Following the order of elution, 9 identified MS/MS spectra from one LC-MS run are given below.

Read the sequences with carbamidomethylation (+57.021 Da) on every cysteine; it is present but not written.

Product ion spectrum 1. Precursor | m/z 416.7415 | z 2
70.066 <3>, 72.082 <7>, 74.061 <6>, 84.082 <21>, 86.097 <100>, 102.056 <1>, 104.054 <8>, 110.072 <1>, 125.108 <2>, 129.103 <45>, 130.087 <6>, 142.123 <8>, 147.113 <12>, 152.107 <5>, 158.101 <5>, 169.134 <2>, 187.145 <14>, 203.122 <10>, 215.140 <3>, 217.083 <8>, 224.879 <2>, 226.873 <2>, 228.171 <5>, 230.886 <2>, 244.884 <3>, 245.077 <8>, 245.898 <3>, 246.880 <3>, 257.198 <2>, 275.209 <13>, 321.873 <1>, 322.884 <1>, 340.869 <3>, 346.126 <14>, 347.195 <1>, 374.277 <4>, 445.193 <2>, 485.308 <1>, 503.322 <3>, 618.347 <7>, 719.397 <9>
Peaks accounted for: y1 (147.11); y2 (275.21); y3 (374.28); y4 (503.32); y5 (618.35); y6 (719.40); b2 (215.14); y1-H2O (129.10); y1-NH3 (130.09); y2-H2O (257.20); y4-H2O (485.31); a2 (187.15); TD internal (217.08); VK internal (228.17); DE internal (245.08); TDE internal (346.13); TDEV internal (445.19); imm(V) (72.08); imm(T) (74.06); imm(K-NH3) (84.08); imm(L/I) (86.10); imm(E) (102.06)
Potential peptides:
- LTDEVKK (confidence 99%)
Modified residues: none | Bond coverage: 6 of 6

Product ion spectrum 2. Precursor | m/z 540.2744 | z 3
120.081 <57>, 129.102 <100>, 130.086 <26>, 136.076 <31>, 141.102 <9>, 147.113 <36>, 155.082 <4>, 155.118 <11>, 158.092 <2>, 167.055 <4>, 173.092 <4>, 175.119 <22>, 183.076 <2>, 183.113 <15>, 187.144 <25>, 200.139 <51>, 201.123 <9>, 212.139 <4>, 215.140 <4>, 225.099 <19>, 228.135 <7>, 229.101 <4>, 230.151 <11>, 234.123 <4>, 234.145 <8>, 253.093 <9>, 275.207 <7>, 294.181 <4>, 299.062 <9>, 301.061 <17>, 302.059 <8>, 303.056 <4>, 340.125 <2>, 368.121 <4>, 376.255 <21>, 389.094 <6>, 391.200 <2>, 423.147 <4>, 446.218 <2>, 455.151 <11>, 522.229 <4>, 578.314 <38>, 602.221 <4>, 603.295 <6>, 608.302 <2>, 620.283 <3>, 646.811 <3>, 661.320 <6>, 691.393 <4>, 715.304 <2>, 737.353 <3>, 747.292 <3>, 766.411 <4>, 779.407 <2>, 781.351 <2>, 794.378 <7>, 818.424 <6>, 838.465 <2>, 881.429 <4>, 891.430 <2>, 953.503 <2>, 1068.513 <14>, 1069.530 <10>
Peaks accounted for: y1 (147.11); y2 (275.21); y3 (376.26); y5 (578.31); y6 (691.39); y7 (838.47); y8 (953.50); y9 (1068.51); y10++ (603.30); y11++ (646.81); b2 (228.14); b7 (781.35); y1-H2O (129.10); y1-NH3 (130.09); a2 (200.14); SHD internal (340.13); HDD internal (368.12); SHDD internal (455.15); imm(F) (120.08)
Potential peptides:
- NLVSHDDFISDTKK (confidence 99%)
Modified residues: none | Bond coverage: 11 of 13

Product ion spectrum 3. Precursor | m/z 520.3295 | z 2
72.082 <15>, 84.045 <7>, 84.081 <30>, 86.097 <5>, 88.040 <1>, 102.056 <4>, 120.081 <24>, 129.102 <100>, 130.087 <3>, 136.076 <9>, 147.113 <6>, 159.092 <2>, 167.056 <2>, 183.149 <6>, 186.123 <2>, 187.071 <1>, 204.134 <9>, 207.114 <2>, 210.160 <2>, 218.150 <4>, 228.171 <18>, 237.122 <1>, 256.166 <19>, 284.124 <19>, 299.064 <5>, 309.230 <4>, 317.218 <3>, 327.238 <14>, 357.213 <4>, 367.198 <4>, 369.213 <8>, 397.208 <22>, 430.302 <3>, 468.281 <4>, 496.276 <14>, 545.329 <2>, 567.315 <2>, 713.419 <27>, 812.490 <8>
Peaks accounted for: y1 (147.11); y2 (218.15); y3 (317.22); y4 (430.30); y5 (545.33); y7 (713.42); y7++ (357.21); y8 (812.49); b2 (228.17); b3 (327.24); y1-H2O (129.10); y1-NH3 (130.09); b2-H2O (210.16); b3-H2O (309.23); PAD internal (284.12); PADL internal (397.21); PADLV internal (496.28); PADLVA internal (567.32); imm(V) (72.08); imm(K-NH3) (84.08); imm(L/I) (86.10); imm(D) (88.04)
Potential peptides:
- VKVPADLVAK (confidence 99%)
Modified residues: none | Bond coverage: 7 of 9

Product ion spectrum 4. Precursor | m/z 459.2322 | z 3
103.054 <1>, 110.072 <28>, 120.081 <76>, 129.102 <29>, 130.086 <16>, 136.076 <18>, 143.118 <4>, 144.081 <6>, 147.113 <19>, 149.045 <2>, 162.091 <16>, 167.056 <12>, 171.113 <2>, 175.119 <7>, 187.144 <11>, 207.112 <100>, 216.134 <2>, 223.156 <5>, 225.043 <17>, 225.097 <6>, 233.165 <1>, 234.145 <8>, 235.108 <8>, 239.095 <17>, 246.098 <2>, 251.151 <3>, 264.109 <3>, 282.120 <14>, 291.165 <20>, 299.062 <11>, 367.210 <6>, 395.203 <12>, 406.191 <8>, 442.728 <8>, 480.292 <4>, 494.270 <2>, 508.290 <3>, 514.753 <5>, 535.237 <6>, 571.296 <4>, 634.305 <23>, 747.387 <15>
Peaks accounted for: y1 (147.11); y2 (234.15); y3 (291.17); y4 (406.19); y5 (535.24); y6 (634.31); y7 (747.39); y8++ (442.73); y10++ (514.75); y11++ (571.30); b2 (235.11); y1-H2O (129.10); y1-NH3 (130.09); y2-H2O (216.13); a2 (207.11); LG-CO internal (143.12); LG internal (171.11); HI-CO internal (223.16); SH internal (225.10); HI internal (251.15); GSH-H2O internal (264.11); GSH internal (282.12); LGSH internal (395.20); imm(H) (110.07); imm(F) (120.08)
Potential peptides:
- SFLGSHIVEDGSK (confidence 99%)
Modified residues: none | Bond coverage: 10 of 12

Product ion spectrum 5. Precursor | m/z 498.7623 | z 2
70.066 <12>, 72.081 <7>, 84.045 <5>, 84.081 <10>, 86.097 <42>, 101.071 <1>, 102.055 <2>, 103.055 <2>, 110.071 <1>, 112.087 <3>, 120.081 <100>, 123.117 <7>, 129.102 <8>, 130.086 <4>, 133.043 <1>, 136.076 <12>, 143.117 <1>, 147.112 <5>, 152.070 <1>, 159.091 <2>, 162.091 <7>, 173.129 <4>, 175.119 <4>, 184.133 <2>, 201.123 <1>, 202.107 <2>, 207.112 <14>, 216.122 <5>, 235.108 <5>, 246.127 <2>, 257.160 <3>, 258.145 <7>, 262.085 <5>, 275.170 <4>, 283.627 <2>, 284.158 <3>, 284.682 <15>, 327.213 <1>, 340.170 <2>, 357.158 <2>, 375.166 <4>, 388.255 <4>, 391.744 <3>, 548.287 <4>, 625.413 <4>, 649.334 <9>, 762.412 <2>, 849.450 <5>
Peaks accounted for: y1 (147.11); y2 (275.17); y3 (388.26); y4 (548.29); y5 (649.33); y6 (762.41); y7 (849.45); b2 (235.11); y1-H2O (129.10); y1-NH3 (130.09); y2-H2O (257.16); y2-NH3 (258.15); a2 (207.11); SL-CO internal (173.13); SL internal (201.12); TC internal (262.09); LTC-H2O internal (357.16); LTC internal (375.17); imm(Q-NH3) (84.05); imm(K-NH3) (84.08); imm(L/I) (86.10); imm(Q) (101.07); imm(F) (120.08); imm(C(cam)) (133.04)
Potential peptides:
- FSLTCLQK (confidence 99%)
Modified residues: only the fixed ones | Bond coverage: 7 of 7

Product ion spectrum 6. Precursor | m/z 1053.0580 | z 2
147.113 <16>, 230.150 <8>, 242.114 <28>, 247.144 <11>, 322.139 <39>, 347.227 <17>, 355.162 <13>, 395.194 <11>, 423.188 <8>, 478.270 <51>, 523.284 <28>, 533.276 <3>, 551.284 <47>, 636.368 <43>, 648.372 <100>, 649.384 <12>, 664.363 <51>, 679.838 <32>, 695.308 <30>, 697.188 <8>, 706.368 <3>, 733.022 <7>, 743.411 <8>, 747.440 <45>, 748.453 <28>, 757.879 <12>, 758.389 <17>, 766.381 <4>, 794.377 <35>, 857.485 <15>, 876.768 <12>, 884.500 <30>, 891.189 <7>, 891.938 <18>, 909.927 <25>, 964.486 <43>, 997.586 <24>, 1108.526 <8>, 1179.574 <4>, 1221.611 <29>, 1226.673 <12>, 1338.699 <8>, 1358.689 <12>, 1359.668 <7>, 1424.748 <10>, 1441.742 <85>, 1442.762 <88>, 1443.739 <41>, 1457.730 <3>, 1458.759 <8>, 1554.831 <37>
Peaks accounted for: y1 (147.11); y3 (347.23); y4 (478.27); y6 (648.37); y7 (747.44); y8 (884.50); y9 (997.59); y11 (1226.67); y13 (1441.74); y14 (1554.83); b2 (230.15); b5 (551.28); b6 (664.36); b10 (1108.53); b11 (1221.61); b12 (1358.69); b12++ (679.84); b13 (1457.73); b14++ (757.88); b5-H2O (533.28); a5 (523.28); a6 (636.37); SAY internal (322.14); TSAY internal (423.19)
Potential peptides:
- KTSAYISQNDLHVGIMTVK (confidence 99%)
Modified residues: none | Bond coverage: 12 of 18

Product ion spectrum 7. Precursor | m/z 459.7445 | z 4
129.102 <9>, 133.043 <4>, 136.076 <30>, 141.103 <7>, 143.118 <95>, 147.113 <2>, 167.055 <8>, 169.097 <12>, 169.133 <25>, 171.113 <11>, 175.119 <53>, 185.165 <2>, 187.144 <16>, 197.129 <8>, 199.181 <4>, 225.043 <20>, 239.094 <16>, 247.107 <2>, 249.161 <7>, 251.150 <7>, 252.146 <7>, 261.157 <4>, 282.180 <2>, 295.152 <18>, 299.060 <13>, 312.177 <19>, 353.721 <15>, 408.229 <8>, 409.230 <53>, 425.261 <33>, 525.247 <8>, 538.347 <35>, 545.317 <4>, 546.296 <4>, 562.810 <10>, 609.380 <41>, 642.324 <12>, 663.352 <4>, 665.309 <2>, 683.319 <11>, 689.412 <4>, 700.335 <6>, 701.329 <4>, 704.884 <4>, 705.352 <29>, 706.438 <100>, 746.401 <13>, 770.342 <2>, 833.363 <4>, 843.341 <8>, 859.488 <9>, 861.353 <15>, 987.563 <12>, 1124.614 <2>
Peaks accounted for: y1 (175.12); y2 (312.18); y3 (425.26); y4 (538.35); y5 (609.38); y6 (706.44); y6++ (353.72); b2 (171.11); y2-NH3 (295.15); y3-NH3 (408.23); y6-NH3 (689.41); a2 (143.12); PA-CO internal (141.10); PA internal (169.10); VP-CO internal (169.13); VP internal (197.13); LH internal (251.15); PAI internal (282.18); imm(C(cam)) (133.04); imm(Y) (136.08)
Potential peptides:
- GIEYLHTGCVPAIIHR (confidence 90%)
Modified residues: only the fixed ones | Bond coverage: 7 of 15
Probable co-eluting peptide: LPVIGNLHQLSLHPHR [z=4] - y3 (409.23); y6 (746.40); y7 (859.49); y9 (1124.61)

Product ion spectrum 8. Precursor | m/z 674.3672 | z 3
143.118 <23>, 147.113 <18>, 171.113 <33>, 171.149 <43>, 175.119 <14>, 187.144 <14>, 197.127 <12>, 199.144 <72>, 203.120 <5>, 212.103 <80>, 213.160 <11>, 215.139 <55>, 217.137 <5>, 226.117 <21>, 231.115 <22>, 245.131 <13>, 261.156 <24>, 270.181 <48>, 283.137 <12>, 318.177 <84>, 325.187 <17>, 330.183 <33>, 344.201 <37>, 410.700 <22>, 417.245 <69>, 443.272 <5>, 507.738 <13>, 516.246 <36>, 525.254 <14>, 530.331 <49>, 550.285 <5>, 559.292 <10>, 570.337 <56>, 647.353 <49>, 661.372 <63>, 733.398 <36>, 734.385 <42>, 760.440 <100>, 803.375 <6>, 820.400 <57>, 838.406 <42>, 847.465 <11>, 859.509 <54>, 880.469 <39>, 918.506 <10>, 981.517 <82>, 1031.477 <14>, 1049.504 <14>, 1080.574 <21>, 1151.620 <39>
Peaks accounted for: y1 (147.11); y2 (261.16); y3 (318.18); y4 (417.25); y5 (530.33); y6 (661.37); y7 (760.44); y8 (859.51); b7 (838.41); b9 (1049.50); b9++ (525.25); b7-H2O (820.40); b7-H2O++ (410.70); b9-H2O++ (516.25); a2 (215.14); VV-CO internal (171.15); VV internal (199.14); VM-CO internal (203.12); PN internal (212.10); IV internal (213.16); ML-CO internal (217.14); VM internal (231.12); ML internal (245.13); LVG internal (270.18); PNI internal (325.19); VVM internal (330.18); VML internal (344.20); IVVM internal (443.27)
Potential peptides:
- ELKNHTDPNIVVMLVGNK (confidence 99%)
Modified residues: none | Bond coverage: 10 of 17

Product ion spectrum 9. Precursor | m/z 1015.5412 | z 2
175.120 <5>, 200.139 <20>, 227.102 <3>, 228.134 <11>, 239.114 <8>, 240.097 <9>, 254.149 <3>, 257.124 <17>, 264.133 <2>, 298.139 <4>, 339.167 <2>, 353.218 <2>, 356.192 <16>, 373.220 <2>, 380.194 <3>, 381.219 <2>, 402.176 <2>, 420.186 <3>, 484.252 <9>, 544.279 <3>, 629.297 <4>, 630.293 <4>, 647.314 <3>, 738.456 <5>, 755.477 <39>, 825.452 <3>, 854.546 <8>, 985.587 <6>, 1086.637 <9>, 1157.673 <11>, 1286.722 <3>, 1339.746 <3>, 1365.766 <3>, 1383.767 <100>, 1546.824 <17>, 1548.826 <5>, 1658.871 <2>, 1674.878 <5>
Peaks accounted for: y1 (175.12); y7 (755.48); y8 (854.55); y9 (985.59); y10 (1086.64); y11 (1157.67); y12 (1286.72); y13 (1383.77); y14 (1546.82); y15 (1674.88); b2 (228.13); b3 (356.19); b4 (484.25); b5 (647.31); y7-NH3 (738.46); y13-H2O (1365.77); b3-NH3 (339.17); b5-NH3 (630.29); a2 (200.14); PE internal (227.10); VPG internal (254.15); QQ internal (257.12); PEA internal (298.14); VPGV internal (353.22); QQY internal (420.19); PEATMV internal (629.30)
Potential peptides:
- NIQQYPEATMVPGVLTIR (confidence 99%)
Modified residues: none | Bond coverage: 11 of 17

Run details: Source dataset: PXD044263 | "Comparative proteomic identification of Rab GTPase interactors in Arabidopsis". The biological source of the sample is Arabidopsis thaliana. Conditions of this sample: strain: Col-0; material: roots; treatment: naphthyl acetic acid; dose: 5 µM; time: 3 days after treatment (17 days growth); medium: 0.3x Murashige and Skoog, 1% sucrose, liquid; extract: anti-GFP co-immunoprecipitation of crosslinked microsomes. Protease: trypsin. The data come from Q Exactive.